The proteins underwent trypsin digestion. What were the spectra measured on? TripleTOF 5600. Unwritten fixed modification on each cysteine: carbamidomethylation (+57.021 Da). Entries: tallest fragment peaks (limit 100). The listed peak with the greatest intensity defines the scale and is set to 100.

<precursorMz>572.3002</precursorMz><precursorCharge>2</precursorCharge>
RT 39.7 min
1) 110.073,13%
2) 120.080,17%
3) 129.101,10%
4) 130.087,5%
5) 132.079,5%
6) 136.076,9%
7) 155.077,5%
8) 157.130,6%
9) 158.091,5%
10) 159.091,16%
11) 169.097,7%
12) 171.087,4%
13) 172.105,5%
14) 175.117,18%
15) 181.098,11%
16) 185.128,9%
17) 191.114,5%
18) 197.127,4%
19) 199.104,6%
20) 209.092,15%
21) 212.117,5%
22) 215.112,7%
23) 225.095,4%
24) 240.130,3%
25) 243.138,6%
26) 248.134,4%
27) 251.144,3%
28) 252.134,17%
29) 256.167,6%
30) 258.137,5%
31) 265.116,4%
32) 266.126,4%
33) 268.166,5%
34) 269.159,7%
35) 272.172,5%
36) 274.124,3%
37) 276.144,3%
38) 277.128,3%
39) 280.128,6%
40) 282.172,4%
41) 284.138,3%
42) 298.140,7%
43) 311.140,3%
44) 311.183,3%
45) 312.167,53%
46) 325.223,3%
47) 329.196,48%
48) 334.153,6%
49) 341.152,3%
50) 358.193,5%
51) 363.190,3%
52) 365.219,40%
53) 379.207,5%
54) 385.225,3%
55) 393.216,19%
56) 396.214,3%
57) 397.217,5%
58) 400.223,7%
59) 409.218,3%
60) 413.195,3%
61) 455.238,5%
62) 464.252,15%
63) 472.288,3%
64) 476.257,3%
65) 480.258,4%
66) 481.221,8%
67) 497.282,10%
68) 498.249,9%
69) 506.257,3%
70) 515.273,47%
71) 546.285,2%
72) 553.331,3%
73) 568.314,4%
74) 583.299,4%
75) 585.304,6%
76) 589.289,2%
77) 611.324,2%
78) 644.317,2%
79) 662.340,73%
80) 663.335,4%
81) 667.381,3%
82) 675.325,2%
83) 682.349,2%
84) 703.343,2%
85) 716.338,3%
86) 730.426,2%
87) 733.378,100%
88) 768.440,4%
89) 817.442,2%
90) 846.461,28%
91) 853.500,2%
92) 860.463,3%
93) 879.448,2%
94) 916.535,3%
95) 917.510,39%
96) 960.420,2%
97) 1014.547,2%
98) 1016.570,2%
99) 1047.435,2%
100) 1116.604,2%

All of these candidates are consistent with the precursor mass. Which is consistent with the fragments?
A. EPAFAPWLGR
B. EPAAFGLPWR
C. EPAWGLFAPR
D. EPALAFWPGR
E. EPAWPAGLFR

D. The b and y ion matches total 5 for A, 5 for B, 6 for C, 9 for D and 6 for E.

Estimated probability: 99%
Peak identities: 120.080 is F immonium | 158.091 is y1-NH3 | 159.091 is W immonium | 169.097 is internal-PA | 175.117 is y1 | 185.128 is internal-AL | 209.092 is b2-H2O | 215.112 is y2-NH3 | 256.167 is internal-ALA | 280.128 is b3-H2O | 284.138 is internal-WP | 298.140 is b3 | 311.183 is y3-H2O | 312.167 is y3-NH3 | 329.196 is y3 | 334.153 is internal-FW | 393.216 is b4-H2O | 464.252 is b5-H2O | 498.249 is y4-NH3 | 515.273 is y4 | 611.324 is b6-H2O | 662.340 is y5 | 733.378 is y6 | 846.461 is y7 | 917.510 is y8 | 1014.547 is y9